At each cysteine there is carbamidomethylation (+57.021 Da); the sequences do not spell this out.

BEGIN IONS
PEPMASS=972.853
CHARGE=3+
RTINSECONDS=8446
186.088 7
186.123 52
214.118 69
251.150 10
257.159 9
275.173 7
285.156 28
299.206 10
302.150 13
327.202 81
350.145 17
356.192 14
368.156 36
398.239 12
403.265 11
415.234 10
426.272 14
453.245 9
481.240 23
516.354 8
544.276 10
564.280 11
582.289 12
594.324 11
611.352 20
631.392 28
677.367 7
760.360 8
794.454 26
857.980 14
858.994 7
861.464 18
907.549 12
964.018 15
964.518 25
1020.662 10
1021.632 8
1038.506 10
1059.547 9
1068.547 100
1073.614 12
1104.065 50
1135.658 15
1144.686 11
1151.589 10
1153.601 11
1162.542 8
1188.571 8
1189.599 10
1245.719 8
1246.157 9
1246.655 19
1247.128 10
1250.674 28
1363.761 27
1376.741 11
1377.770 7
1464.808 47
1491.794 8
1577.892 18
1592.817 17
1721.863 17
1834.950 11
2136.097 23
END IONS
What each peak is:
- 275.173: y2 +QK
- 403.265: y3 +K
- 516.354: y4 +I
- 861.464: y7 +SEE
- 1073.614: y9 +VL
- 1245.719: y11 +TA
- 1376.741: y12 +M
- 1491.794: y13 +D
- 1592.817: y14 +T
- 1721.863: y15 +E
- 1834.950: y16 +I
- 2136.097: y19 +PGF
- 1068.547: y19 2+
- 1104.065: y20 2+ +A
- 1153.601: y21 2+ +V
- 1246.157: y23 2+ +NA
- 214.118: b2 +NV
- 327.202: b3 +L
- 426.272: b4 +V
- 611.352: b6 +NA
- 257.159: y2-H2O
- 1059.547: y19-H2O 2+
- 594.324: b6-NH3
- 186.123: a2
- 299.206: a3
- 186.088: NA internal
- 285.156: VNA internal
- 302.150: PGF internal
- 356.192: NAVA internal
- 398.239: LVNA internal
- 415.234: PGFI internal
- 544.276: PGFIE internal
- 1246.655: y23 2+ isotope
Possible identities:
1) NVLVNAVAPGFIETDMTAVLSEEIKQK [very strong, 99%]
Mods: none
Chemical formula: C129H214N32O42S
Intensity explained: 59%
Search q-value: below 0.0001
Neutral mass: 2915.537 Da

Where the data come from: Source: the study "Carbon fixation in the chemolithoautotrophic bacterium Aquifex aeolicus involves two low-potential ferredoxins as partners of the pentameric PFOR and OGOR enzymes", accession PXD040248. Organism(s): Aquifex aeolicus. Conditions of this sample: strain: VF5; material: cells; medium: SME mineral medium with H2/CO2 and thiosulfate; time: late exponential phase; extract: soluble fraction. Digest: trypsin. Fragmentation: HCD; instrument: Q Exactive.